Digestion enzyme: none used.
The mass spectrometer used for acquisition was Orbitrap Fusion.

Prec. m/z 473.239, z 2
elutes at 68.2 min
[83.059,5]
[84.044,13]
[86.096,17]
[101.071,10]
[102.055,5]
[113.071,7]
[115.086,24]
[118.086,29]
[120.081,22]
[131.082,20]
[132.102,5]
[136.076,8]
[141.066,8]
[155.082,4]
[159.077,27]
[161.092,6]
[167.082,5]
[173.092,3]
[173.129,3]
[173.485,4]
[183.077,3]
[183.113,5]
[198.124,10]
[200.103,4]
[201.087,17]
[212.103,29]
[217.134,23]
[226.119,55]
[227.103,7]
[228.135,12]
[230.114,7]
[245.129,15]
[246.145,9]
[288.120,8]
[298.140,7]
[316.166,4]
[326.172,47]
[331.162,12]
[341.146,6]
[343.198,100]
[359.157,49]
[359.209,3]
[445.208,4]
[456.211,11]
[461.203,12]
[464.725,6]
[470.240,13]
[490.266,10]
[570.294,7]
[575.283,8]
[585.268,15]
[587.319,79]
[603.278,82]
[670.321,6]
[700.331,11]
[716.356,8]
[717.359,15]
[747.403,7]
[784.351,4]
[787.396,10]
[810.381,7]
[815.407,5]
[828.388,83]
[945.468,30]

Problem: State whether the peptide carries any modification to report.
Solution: No, nothing to report.

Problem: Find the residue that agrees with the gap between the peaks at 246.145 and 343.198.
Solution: With a residue mass of 97.053, proline (P) matches the gap of 97.053.

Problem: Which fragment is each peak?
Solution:
84.044	E-H2O immonium
101.071	Q immonium
102.055	E immonium
118.086	y1
120.081	F immonium
131.082	a2
141.066	b2-H2O
159.077	b2
173.092	int. AE-CO
183.077	int. AE-H2O
198.124	int. PQ-CO
201.087	int. AE
212.103	b3-H2O
217.134	int. PF-CO
226.119	int. PQ
227.103	int. EP
228.135	y2-H2O
230.114	b3
245.129	int. PF
246.145	y2
288.120	int. SAE
298.140	int. AEP
326.172	y3-NH3
331.162	a4
341.146	b4-H2O
343.198	y3
359.157	b4
445.208	int. AEPF
456.211	b5
464.725	prec-NH3(2+)
470.240	int. PFPQ
490.266	y4
570.294	y5-NH3
575.283	a6
585.268	b6-H2O
587.319	y5
603.278	b6
700.331	b7
716.356	y6
787.396	y7
810.381	b8-H2O
828.388	b8
945.468	prec

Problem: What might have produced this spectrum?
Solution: ASAEPFPQV
How sure: very high

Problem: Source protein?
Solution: Serine/threonine-protein kinase D3 (PRKD3, O94806), residues 708 to 716.

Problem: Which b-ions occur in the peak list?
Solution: b2, b3, b4, b5, b6, b7 and b8.